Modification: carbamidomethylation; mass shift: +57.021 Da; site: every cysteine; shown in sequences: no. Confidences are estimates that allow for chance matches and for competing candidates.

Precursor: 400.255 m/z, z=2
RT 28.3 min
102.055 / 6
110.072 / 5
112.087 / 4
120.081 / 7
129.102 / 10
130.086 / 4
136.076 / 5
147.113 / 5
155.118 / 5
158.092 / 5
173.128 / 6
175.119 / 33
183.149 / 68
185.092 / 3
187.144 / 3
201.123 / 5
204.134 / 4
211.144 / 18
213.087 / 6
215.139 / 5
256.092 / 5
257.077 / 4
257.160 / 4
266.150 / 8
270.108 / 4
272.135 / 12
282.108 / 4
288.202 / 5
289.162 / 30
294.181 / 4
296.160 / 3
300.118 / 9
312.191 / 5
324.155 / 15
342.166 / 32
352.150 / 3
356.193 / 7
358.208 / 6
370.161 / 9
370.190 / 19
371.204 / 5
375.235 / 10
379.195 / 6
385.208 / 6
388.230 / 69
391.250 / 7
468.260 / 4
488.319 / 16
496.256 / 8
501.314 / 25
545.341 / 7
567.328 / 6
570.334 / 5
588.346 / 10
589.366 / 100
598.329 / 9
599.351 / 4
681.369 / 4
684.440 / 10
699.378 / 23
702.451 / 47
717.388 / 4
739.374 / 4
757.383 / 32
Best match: PLTITVR
ID confidence: 0.99
Formula: C36H66N10O10
Theoretical neutral mass: 798.4963 Da
Intensity explained: 44%
Bond coverage: 5 of 6
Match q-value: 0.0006
From protein: Complement C3 (C3, Q2UVX4)
Location: 417-423
Specificity: one end was not made by the enzyme
Peak annotations:
- 589.366: y5
- 183.149: a2
- 702.451: y6
- 175.119: y1
- 211.144: b2
- 488.319: y4
- 375.235: y3
- 684.440: y6-H2O
- 391.250: p-H2O²⁺
- 358.208: y3-NH3
- 173.128: TV-CO internal
- 201.123: TV internal
- 158.092: y1-NH3
- 312.191: b3
- 215.139: LT internal
- 112.087: R-NH3 immonium
- 257.160: y2-NH3
- 294.181: b3-H2O
- 187.144: LT-CO internal

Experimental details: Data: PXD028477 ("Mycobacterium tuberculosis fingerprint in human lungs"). The study covers Homo sapiens and Mycobacterium tuberculosis H37Rv. Sample conditions: material: exhaled breath condensate; extract: total protein, trypsin digest. Digestion was done with trypsin. Instrument of acquisition: Q Exactive HF-X.